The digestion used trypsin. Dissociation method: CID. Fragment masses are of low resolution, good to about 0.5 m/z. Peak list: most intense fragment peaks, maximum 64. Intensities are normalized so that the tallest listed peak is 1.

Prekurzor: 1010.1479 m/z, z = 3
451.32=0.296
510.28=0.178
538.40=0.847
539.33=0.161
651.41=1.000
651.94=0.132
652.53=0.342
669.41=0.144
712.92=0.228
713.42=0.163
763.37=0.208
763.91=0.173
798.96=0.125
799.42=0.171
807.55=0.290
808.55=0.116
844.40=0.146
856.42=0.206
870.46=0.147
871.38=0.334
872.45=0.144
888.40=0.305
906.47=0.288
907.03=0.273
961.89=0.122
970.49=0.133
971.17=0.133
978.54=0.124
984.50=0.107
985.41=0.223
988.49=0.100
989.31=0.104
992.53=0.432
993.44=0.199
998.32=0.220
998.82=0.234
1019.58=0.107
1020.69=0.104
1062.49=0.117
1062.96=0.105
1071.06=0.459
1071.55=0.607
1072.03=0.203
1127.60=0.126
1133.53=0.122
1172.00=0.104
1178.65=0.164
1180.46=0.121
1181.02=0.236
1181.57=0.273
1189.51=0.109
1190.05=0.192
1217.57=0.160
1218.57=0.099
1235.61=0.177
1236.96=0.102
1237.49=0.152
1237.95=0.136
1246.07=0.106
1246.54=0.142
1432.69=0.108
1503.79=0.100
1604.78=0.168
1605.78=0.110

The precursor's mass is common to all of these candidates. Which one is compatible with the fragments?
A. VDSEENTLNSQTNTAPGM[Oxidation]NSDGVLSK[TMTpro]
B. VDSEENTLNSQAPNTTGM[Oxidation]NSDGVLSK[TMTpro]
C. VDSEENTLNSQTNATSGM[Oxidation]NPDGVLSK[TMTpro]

Which one? C, VDSEENTLNSQTNATSGM[Oxidation]NPDGVLSK[TMTpro].

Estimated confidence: 99%
Ion assignments: 451.32 = y1 | 510.28 = y7^2 | 538.40 = y2 | 539.33 = y2+i | 651.41 = y3 | 669.41 = y10^2 | 712.92 = y11^2 | 763.37 = y12^2 | 798.96 = y13^2 | 807.55 = y5 | 808.55 = y5+i | 856.42 = y14^2 | 870.46 = b8-H2O | 871.38 = b8-NH3 | 872.45 = b8-NH3+i | 888.40 = b8 | 906.47 = y15^2 | 970.49 = y16^2 | 984.50 = b9-H2O | 985.41 = b9-NH3 | 1019.58 = y7 | 1071.06 = y18^2 | 1127.60 = y19^2 | 1133.53 = y8 | 1180.46 = b23-H2O^2 | 1189.51 = b23^2 or a11 | 1217.57 = b11 | 1218.57 = b11+i | 1235.61 = y21^2 | 1246.54 = b24^2 | 1432.69 = b13 | 1503.79 = b14 | 1604.78 = b15 | 1605.78 = b15+i